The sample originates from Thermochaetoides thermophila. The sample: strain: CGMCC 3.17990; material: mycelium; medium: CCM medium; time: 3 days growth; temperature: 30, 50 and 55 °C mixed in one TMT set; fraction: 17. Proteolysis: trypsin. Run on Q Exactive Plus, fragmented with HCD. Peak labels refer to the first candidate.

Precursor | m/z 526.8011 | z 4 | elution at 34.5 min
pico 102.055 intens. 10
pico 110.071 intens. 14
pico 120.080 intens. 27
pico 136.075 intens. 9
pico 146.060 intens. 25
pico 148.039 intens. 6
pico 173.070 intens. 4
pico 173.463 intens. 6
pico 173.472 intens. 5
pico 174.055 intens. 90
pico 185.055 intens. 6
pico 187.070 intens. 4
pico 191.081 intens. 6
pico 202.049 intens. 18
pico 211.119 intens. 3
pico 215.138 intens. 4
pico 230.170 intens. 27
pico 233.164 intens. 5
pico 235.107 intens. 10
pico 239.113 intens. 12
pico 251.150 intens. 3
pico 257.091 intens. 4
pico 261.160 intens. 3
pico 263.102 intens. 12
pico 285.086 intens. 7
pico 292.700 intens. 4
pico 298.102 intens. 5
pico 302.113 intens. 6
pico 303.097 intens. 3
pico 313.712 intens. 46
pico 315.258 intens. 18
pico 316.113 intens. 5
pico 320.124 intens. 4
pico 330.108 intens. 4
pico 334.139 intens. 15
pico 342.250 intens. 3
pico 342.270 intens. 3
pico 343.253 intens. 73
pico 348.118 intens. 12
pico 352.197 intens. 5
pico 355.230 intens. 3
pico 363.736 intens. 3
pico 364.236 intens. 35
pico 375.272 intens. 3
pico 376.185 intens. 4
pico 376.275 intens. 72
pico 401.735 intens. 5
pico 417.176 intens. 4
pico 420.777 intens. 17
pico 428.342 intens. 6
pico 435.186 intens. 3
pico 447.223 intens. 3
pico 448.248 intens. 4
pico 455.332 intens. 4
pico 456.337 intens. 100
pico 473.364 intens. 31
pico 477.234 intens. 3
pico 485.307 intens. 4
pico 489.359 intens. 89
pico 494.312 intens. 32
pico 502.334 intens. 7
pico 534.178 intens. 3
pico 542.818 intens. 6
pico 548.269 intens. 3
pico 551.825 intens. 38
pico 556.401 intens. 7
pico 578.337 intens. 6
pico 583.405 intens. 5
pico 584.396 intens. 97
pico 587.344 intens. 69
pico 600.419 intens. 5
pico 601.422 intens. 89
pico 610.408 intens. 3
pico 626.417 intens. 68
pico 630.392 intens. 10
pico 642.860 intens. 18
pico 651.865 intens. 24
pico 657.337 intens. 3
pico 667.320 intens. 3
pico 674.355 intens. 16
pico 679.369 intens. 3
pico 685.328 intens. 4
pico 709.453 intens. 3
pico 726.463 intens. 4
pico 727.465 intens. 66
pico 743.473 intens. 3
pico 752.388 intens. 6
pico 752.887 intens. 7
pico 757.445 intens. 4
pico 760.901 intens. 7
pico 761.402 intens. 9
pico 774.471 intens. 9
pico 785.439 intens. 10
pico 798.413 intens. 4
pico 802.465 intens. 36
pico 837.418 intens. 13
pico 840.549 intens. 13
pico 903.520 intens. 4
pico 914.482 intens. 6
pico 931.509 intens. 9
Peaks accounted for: y1 +K[TMT6plex] = 376.28, y2 +L = 489.36, y3 +H = 626.42, y3++ = 313.71, y4 +T = 727.47, y4++ = 364.24, y5 +L = 840.55, y5++ = 420.78, y6++ +F = 494.31, y7++ +D = 551.83, y8++ +A = 587.34, y9++ +E = 651.87, y10++ +W[Dioxidation] = 760.90, b1 +[TMT6plex]-I = 343.25, b2 +L = 456.34, b3 +Q = 584.40, b4 +W[Dioxidation] = 802.47, b5 +E = 931.51, y4-H2O = 709.45, y4-H2O++ = 355.23, y6-H2O++ = 485.31, y7-H2O++ = 542.82, y8-H2O++ = 578.34, y9-H2O++ = 642.86, y10-NH3++ = 752.39, b4-NH3 = 785.44, b5-NH3 = 914.48, a1 = 315.26, a2 = 428.34, a3 = 556.40, a4 = 774.47, int AD = 187.07, int TH-CO = 211.12, int LT = 215.14, int FL-CO = 233.16, int DF-CO = 235.11, int TH = 239.11, int HL = 251.15, int FL = 261.16, int DF = 263.10, int EAD-H2O = 298.10, int EAD = 316.11, int W[Dioxidation]E-CO = 320.12, int W[Dioxidation]E-H2O = 330.11, int ADF = 334.14, int W[Dioxidation]E = 348.12, int LTH = 352.20, int DFL = 376.19, int ADFL = 447.22, int DFLT = 477.23, int W[Dioxidation]EAD = 534.18, Imm-E = 102.06, Imm-H = 110.07, Imm-F = 120.08, cleaved tag = 230.17, y10-NH3++ isotope = 752.89, y10++ isotope = 761.40
Peptide: [TMT6plex]-ILQW[Dioxidation]EADFLTHLK[TMT6plex]
Chance of being right: 90%
Close rivals: n/a
Monoisotopic mass: 2103.1770 Da
Precursor mass error: -0.8 ppm
Intensity explained: 73%
Bond coverage: 12 of 12
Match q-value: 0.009
Source protein: ATP synthase subunit alpha (CTHT_0073120, G0SHR7)
Position in protein: 502-514
Observed mass: 2103.175 Da
Order taken from the database: none